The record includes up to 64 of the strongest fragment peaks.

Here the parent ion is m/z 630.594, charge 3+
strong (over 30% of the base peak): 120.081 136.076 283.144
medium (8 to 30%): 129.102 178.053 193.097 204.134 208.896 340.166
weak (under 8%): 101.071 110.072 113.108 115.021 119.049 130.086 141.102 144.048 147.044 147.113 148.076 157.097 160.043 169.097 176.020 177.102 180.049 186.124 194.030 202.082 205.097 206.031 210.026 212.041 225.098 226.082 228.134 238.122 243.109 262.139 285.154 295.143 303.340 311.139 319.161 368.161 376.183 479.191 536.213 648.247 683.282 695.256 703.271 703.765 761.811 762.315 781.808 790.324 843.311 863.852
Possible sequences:
* YFGVQNSNHC(cam)FC(cam)GD(cam)K - likely, 70%
* something unlisted - unlikely, 30%
Precursor neutral mass: 1888.760 Da
Peaks accounted for:
147.113 y1
319.161 y2
376.183 y3
536.213 y4
683.282 y5
843.311 y6
648.247 y10²⁺
761.811 y12²⁺
790.324 y13²⁺
863.852 y14²⁺
311.139 b2
368.161 b3
129.102 y1-H2O
130.086 y1-NH3
703.271 y11-H2O²⁺
703.765 y11-NH3²⁺
781.808 y13-NH3²⁺
283.144 a2
340.166 a3
157.097 internal GV
177.102 internal FG-CO
202.082 internal NS
205.097 internal FG
228.134 internal VQ
243.109 internal QN
285.154 internal GVQ
101.071 imm. Q
110.072 imm. H
120.081 imm. F
136.076 imm. Y
762.315 y12²⁺ iso1

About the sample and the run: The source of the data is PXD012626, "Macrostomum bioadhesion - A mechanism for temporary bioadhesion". Sample: Macrostomum lignano. The sample: strain: DV1; material: adhesive footprints. The enzyme used for digestion was trypsin. Spectra were recorded on Q Exactive using HCD fragmentation.